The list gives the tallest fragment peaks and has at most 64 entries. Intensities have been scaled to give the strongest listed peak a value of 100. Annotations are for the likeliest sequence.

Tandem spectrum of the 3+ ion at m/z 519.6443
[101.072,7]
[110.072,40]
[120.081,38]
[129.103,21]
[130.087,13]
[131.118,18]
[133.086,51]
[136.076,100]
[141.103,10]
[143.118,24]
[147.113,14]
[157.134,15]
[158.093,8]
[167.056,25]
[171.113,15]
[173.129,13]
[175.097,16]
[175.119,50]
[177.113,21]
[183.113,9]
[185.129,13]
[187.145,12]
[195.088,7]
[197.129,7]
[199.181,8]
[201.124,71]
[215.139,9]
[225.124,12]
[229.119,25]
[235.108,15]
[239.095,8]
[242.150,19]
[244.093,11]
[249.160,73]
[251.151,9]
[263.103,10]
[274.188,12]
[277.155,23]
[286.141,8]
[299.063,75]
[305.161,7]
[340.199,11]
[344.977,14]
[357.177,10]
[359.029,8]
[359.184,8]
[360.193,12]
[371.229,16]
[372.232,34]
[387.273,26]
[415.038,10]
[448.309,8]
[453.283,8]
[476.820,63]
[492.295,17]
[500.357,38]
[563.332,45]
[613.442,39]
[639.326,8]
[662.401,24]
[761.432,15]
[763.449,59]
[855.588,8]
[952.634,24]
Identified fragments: 101.072 (imm. Q) | 120.081 (imm. F) | 158.093 (y1-NH3) | 175.119 (y1) | 225.124 (b2-NH3) | 242.150 (b2) | 274.188 (y2) | 357.177 (b3) | 387.273 (y3) | 453.283 (int. PK[GG]L) | 476.820 (y7^2) | 500.357 (y4) | 613.442 (y5) | 855.588 (y6) | 952.634 (y7)
Proposed peptide: IQDFTPK[GG]LLLVR, probability 99%
Molecular formula: C72H121N19O19; Theoretical neutral mass: 1555.9086 Da; Error: +1.6 ppm; Cleavages seen: 9 of 11; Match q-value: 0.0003; Protein: FHF complex subunit HOOK interacting protein 2A (FHIP2A, Q5W0V3); Residues: 708-719; Taxon: Homo sapiens
Apparently also in the isolation window: YLTVAAVFR/2 at m/z 520.30, with 277.155 (b2) | 492.295 (y4) | 563.332 (y5) | 662.401 (y6) | 763.449 (y7)

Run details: Sample species: Homo sapiens. Experimental condition: strain: U2OS; material: cells; treatment: MG132 (proteasome inhibitor); dose: 10 µM; time: 4 h; medium: DMEM with 10% fetal bovine serum; extract: diGly (K-ε-GG) antibody enrichment; fraction: pool P2. The digestion used trypsin. Peptides were fragmented with HCD and the spectra were recorded on Q Exactive.